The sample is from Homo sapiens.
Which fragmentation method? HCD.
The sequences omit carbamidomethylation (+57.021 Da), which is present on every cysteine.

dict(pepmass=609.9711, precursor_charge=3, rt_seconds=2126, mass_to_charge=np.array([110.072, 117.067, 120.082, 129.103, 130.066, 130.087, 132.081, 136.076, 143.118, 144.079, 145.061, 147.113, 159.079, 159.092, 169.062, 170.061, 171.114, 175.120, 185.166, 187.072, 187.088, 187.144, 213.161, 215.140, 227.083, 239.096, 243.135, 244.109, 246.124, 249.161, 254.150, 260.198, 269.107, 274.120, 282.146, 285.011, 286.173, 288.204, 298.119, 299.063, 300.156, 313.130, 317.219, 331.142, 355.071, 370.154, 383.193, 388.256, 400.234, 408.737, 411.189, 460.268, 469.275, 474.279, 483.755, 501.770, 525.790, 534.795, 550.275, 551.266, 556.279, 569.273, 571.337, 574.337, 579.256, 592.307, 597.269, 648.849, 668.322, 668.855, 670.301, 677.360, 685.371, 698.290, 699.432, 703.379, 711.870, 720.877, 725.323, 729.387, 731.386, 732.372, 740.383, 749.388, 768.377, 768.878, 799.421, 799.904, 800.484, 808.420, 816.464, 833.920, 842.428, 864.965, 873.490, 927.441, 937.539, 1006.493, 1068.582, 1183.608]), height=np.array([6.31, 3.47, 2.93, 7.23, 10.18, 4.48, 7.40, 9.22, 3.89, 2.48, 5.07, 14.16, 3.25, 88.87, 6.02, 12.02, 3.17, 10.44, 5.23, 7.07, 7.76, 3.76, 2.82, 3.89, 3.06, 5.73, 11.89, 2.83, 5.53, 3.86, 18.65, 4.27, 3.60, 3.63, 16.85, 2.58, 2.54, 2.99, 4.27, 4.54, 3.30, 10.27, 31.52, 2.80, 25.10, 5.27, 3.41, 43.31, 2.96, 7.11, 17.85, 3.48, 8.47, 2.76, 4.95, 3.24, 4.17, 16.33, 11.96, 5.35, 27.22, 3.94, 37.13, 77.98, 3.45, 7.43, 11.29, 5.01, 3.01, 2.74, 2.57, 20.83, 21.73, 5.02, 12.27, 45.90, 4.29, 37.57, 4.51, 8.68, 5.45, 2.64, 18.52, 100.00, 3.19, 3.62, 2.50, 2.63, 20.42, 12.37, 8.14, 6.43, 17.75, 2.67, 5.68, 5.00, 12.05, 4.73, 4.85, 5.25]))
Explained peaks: 175.120 is y1+, 288.204 is y2+, 474.279 is y3+, 571.337 is y4+, 286.173 is y4++, 699.432 is y5+, 800.484 is y6+, 937.539 is y7+, 469.275 is y7++, 1068.582 is y8+, 534.795 is y8++, 1183.608 is y9+, 592.307 is y9++, 648.849 is y10++, 677.360 is y11++, 720.877 is y12++, 749.388 is y13++, 842.428 is y14++, 145.061 is b2+, 331.142 is b3+, 460.268 is y7-H2O++, 525.790 is y8-H2O++, 711.870 is y12-H2O++, 740.383 is y13-H2O++, 833.920 is y14-NH3++, 313.130 is b3-H2O+, 370.154 is b4-H2O+, 117.067 is a2+, 143.118 is internal GL-CO, 171.114 is internal GL, 244.109 is internal WG, 246.124 is internal SW-CO, 269.107 is internal MH, 274.120 is internal SW, 110.072 is H immonium, 159.092 is W immonium
Ranked matches:
#1 GSWGSGLDMHTKPWIR (confidence 99%)
PTMs: none; Chemical formula: C82H122N24O22S; Calculated mass: 1826.8886 Da; Mass error: +1.6 ppm; Matched intensity: 45%; Bonds covered: 14 of 15; Source protein: S-methylmethionine--homocysteine S-methyltransferase BHMT2 (BHMT2, Q9H2M3); Residues: 320-335; Stretches of unproven order: G1-S2